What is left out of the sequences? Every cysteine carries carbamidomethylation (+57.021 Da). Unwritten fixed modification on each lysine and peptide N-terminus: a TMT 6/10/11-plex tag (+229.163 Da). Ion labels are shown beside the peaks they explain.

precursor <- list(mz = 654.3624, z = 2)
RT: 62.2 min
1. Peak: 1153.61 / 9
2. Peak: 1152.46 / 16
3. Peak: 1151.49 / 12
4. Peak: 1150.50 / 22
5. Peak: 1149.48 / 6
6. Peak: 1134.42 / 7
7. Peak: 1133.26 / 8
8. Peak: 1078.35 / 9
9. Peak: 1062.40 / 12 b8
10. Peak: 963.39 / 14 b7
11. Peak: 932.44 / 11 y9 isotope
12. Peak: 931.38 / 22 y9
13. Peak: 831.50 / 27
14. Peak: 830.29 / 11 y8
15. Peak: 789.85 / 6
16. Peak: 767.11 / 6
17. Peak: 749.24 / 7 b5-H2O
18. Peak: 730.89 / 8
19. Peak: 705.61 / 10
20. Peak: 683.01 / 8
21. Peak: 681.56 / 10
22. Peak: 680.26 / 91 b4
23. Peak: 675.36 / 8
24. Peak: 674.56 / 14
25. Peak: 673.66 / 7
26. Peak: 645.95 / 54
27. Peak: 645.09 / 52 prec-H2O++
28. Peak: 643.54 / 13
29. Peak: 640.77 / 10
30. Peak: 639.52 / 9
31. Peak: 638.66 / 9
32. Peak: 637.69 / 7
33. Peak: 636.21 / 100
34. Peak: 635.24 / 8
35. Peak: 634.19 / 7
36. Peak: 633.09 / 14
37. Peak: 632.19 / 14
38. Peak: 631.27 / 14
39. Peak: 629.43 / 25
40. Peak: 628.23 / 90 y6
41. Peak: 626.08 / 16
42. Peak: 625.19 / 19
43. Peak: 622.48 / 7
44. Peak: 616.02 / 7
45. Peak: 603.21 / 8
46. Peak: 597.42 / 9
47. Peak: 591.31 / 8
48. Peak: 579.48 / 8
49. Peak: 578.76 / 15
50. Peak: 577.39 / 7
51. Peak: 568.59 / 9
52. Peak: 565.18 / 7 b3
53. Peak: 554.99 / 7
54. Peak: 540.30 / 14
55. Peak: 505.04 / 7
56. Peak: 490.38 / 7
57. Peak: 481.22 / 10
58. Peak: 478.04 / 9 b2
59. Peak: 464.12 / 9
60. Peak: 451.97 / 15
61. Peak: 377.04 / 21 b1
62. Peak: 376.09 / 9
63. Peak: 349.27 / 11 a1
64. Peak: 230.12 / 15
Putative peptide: FTSDSPVVAR
Confidence in the match: 99%
Elemental formula: C55[13C]4H95N14[15N]O18
Error: +1.4 ppm
Bonds covered: 6 of 9
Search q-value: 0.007
Taxon: Mus musculus
Neutral mass: 1306.710 Da

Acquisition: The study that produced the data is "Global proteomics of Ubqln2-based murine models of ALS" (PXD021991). The study covers Homo sapiens and Mus musculus. Experimental condition: material: hippocampus; tmt channels: Ubqln2 knockout and wild type littermates mixed; method: TMT10-plex SPS-MS3, Orbitrap Fusion; fraction: 5. Protease used: trypsin. The spectra were recorded with CID fragmentation. Low-resolution MS/MS; allow 0.5 m/z on fragment masses.